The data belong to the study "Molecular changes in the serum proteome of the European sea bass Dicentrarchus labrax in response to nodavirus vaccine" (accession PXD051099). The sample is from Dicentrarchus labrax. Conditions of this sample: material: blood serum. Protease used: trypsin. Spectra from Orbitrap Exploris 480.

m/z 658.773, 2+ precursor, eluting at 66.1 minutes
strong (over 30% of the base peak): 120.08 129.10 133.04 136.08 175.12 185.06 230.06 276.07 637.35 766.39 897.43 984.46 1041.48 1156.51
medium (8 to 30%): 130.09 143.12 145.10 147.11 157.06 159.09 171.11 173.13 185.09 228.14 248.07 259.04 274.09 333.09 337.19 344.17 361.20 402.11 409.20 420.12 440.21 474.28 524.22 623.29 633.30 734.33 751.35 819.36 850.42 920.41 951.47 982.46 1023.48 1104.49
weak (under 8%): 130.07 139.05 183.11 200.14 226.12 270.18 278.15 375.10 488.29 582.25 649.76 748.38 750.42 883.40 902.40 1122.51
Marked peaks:
175.12  y_1
361.20  y_2
474.28  y_3
637.35  y_4
766.39  y_5
897.43  y_6
984.46  y_7
1041.48  y_8
1156.51  y_9
276.07  b_2
333.09  b_3
420.12  b_4
344.17  y_2-NH3
748.38  y_5-H2O
440.21  y_6-H2O^2+
1023.48  y_8-H2O
402.11  b_4-H2O
133.04  a_1
248.07  a_2
649.76  prec-H2O^2+
136.08  immonium Y
159.09  immonium W
Suggested sequence: C[Carbamidomethyl]DGSMEYLWR
Match probability: 0.99
Competing matches: none
Formula: C56H81N15O18S2 | Monoisotopic mass: 1315.5325 Da | Protein: LRRCT domain-containing protein (LOC127367924, A0A8C4H426) | Protein positions: 283-292 | Stretches of unproven order: none